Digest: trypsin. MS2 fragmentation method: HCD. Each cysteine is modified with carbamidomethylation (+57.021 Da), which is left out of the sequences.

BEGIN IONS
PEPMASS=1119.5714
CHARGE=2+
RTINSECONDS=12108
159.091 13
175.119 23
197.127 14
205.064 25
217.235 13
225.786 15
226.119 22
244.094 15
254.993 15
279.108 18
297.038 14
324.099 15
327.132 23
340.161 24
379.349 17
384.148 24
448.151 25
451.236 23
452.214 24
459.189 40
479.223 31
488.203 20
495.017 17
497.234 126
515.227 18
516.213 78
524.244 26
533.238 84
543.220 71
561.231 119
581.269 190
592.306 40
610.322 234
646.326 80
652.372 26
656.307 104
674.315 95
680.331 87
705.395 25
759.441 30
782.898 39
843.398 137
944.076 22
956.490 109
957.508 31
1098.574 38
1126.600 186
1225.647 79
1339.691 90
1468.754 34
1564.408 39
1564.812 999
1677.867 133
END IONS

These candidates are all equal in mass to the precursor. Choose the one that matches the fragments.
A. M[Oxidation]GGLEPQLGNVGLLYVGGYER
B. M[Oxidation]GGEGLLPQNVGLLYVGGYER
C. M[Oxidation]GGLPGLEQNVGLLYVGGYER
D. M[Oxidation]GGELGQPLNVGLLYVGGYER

Choice B, M[Oxidation]GGEGLLPQNVGLLYVGGYER. Matched ions (b and y): 10 for A, 16 for B, 10 for C and 12 for D.

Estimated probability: 99%
Matched peaks: y1 at 175.119 | b2 at 205.064 | int. PQ at 226.119 | int. GGE at 244.094 | b4-CH4SO at 327.132 | int. PQN at 340.161 | b5-CH4SO at 384.148 | b5 at 448.151 | b6-CH4SO at 497.234 | y4 at 524.244 | a6 at 533.238 | b6-H2O at 543.220 | b6 at 561.231 | y5 at 581.269 | b7-CH4SO at 610.322 | b7-H2O at 656.307 | b7 at 674.315 | y6 at 680.331 | y14^2 at 782.898 | y7 at 843.398 | y8 at 956.490 | y10 at 1126.600 | y11 at 1225.647 | y12 at 1339.691 | y14 at 1564.812 | y15 at 1677.867